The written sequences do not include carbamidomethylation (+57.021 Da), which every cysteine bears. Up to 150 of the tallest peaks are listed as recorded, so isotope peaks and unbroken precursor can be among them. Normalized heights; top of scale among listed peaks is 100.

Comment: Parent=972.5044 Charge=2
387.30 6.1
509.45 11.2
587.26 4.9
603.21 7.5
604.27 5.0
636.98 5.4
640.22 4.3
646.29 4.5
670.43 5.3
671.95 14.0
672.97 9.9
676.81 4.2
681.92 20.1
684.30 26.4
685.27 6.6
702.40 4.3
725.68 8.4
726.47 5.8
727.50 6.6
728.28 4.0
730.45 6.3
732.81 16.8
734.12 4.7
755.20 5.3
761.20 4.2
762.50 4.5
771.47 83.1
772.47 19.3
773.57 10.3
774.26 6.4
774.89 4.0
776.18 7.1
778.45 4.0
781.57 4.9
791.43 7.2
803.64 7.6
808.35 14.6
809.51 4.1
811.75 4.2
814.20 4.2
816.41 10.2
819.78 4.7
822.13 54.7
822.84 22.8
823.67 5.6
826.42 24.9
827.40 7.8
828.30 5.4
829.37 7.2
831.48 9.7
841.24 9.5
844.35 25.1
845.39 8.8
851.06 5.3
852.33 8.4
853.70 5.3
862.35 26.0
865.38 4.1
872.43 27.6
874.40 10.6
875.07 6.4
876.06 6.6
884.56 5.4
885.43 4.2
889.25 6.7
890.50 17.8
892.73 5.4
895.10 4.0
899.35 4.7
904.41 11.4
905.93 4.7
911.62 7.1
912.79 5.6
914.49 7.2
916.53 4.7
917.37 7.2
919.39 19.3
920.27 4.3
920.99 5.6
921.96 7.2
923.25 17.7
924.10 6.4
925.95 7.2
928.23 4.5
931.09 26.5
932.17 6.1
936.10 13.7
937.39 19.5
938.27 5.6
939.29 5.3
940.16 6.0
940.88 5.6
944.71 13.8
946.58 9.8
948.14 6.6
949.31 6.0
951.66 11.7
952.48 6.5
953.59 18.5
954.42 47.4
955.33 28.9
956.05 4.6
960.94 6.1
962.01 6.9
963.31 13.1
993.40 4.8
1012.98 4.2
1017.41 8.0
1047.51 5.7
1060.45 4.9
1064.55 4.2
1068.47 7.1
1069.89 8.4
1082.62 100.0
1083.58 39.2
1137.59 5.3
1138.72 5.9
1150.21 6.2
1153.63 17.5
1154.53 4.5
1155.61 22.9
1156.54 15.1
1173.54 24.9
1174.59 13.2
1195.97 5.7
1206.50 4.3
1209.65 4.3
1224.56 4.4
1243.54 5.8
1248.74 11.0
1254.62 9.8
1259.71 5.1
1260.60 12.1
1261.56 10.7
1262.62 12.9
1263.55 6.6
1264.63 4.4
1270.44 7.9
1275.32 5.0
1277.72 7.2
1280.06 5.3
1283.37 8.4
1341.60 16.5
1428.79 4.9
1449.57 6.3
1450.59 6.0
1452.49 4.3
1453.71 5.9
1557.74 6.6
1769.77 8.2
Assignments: 387.30 [y3]; 587.26 [y5]; 684.30 [y6]; 771.47 [y7]; 884.56 [y8]; 1082.62 [y10]; 1153.63 [y11]; 1254.62 [y12]; 1341.60 [y13]; 603.21 [b6]; 791.43 [b8]; 862.35 [b9]; 1060.45 [b11]; 1173.54 [b12]; 1260.60 [b13]; 1557.74 [b16]; 1769.77 [b18]; 1064.55 [y10-H2O]; 774.26 [b8-NH3]; 844.35 [b9-H2O]; 1155.61 [b12-H2O]; 1243.54 [b13-NH3]; 963.31 [parent-H2O^2+]; 685.27 [y6 M+1]; 772.47 [y7 M+1]; 845.39 [b9-H2O M+1]; 1083.58 [y10 M+1]; 1154.53 [y11 M+1]; 1174.59 [b12 M+1]; 1261.56 [b13 M+1]
Possible identities:
1) STQAQSSTAPTISPAELVR	high, 90%
Modified residues: none | Calculated mass: 1942.9960 Da | Explained intensity: 34% | Backbone bonds with an ion: 10 of 18 | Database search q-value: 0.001 | Cleavage: one end was not made by the enzyme | Residues the ladder does not order: S1-S6, P10-T11, A15-E16, L17-V18

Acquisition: Digestion was done with trypsin. Fragmented using CID. The fragment scans are low resolution (about ±0.5 m/z).